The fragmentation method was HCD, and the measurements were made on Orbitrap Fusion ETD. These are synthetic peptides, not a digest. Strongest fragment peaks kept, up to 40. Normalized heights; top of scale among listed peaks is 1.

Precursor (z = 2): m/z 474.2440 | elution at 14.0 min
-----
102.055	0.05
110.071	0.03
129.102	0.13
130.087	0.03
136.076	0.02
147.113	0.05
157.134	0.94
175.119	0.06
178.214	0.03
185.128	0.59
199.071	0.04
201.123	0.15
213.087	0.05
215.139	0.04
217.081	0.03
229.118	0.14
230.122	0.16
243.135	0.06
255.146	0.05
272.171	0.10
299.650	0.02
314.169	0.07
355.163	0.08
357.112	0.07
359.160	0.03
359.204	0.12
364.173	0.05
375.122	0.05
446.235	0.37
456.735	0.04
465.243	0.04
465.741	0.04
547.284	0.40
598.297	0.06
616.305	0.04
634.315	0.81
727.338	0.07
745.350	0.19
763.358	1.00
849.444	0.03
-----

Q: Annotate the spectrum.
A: 102.06 immonium E, 157.13 a2+, 175.12 y1+, 185.13 b2+, 199.07 ES-H2O internal, 215.14 LE-CO internal, 217.08 ES internal, 243.14 LE internal, 255.15 y2-NH3+, 272.17 y2+, 314.17 b3+, 359.20 y3+, 446.24 y4+, 465.24 parent-H2O++, 465.74 parent-H2O++ iso1, 547.28 y5+, 616.31 y6-H2O+, 634.32 y6+, 745.35 y7-H2O+, 763.36 y7+

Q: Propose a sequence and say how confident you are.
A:
#1 ALESTSSPR - 99%

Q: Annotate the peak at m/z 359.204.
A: That's y3+ at m/z 359.204, in other words the last 3 residues (SPR), charge 1+.

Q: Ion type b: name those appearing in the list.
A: b2 and b3.